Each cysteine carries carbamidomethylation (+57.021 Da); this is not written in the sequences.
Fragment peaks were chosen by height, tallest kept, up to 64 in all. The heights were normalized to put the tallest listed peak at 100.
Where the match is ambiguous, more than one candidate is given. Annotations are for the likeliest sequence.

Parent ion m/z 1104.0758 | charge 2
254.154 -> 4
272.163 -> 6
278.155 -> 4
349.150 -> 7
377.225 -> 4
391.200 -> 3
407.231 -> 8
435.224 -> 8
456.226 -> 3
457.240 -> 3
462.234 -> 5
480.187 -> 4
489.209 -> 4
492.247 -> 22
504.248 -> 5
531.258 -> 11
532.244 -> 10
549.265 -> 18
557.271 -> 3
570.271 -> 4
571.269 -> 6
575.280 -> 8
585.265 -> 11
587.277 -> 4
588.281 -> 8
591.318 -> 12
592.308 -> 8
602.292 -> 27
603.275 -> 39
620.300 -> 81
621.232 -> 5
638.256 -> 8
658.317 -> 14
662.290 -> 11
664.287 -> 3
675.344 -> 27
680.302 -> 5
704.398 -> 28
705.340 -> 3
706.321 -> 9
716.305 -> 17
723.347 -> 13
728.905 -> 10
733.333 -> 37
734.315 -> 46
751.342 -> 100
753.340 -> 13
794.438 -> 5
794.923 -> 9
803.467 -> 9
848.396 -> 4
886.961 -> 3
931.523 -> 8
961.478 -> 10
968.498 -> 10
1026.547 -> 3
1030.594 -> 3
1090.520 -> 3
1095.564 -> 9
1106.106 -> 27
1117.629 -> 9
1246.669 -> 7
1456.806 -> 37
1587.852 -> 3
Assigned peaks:
* 278.155 = y2
* 377.225 = y3
* 492.247 = y4
* 591.318 = y5
* 704.398 = y6
* 803.467 = y7
* 931.523 = y8
* 1030.594 = y9
* 1117.629 = y10
* 1246.669 = y11
* 1456.806 = y13
* 728.905 = y13^2
* 1587.852 = y14
* 886.961 = y16^2
* 968.498 = y17^2
* 272.163 = b3
* 435.224 = b4
* 549.265 = b5
* 620.300 = b6
* 751.342 = b7
* 848.396 = b8
* 961.478 = b9
* 1090.520 = b10
* 531.258 = b5-H2O
* 532.244 = b5-NH3
* 602.292 = b6-H2O
* 603.275 = b6-NH3
* 733.333 = b7-H2O
* 734.315 = b7-NH3
* 407.231 = a4
* 592.308 = a6
* 723.347 = a7
* 1095.564 = p-NH3^2
* 349.150 = internal YNA
* 462.234 = internal IYNA
* 480.187 = internal YNAM
Proposed peptide: ASIYNAMPIESVQVLVDVMK - secure, 99%
Modifications: none
Formula: C98H163N23O30S2
Precursor error: -0.3 ppm
Matched intensity: 73%
Bonds covered: 16 of 19
Order not fixed by the main ion series: A1-I3, M19-K20

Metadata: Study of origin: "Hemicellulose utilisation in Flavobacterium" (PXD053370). The sample analysed here came from Flavobacterium sp. F52. Protein digestion was performed with trypsin. What were the spectra measured on? Orbitrap Fusion.